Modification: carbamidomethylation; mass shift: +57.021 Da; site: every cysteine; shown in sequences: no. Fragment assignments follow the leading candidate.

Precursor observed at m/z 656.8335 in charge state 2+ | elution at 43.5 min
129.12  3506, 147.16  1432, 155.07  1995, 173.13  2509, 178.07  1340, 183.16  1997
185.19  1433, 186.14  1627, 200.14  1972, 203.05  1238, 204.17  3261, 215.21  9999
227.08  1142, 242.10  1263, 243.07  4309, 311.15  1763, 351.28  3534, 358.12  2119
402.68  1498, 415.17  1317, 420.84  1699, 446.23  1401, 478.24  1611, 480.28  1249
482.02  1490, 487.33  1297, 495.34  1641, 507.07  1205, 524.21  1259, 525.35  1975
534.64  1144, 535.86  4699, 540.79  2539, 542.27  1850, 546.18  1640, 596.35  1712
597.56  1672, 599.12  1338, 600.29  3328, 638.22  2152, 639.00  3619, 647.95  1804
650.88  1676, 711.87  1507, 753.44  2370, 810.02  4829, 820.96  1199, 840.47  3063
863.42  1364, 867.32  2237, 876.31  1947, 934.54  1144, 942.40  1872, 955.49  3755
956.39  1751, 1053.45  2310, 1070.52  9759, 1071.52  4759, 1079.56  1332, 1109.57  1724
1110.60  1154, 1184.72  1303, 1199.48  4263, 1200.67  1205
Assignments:
* 147.16 = y1
* 204.17 = y2
* 351.28 = y3
* 753.44 = y6
* 840.47 = y7
* 420.84 = y7^2
* 955.49 = y8
* 478.24 = y8^2
* 1070.52 = y9
* 535.86 = y9^2
* 1199.48 = y10
* 600.29 = y10^2
* 243.07 = b2
* 358.12 = b3
* 863.42 = b7
* 1109.57 = b9
* 129.12 = y1-H2O
* 186.14 = y2-H2O
* 1053.45 = y9-NH3
* 542.27 = b5-H2O
* 215.21 = a2
* 647.95 = p-H2O^2
* 956.39 = y8 13C
* 1071.52 = y9 13C
* 1110.60 = b9 13C
* 1200.67 = y10 13C
Likeliest peptide: LEDDSFRVFGK
ID confidence: 99%
Mods: none | Formula: C59H89N15O19 | Mass error: +5.0 ppm | Intensity explained: 56% | Neutral mass: 1311.652 Da | Termini: one end was not made by the enzyme

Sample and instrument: This one is from Sus scrofa domesticus. For digestion, trypsin was used. Frag. method: HCD. Fragment m/z values are accurate only to about 0.5.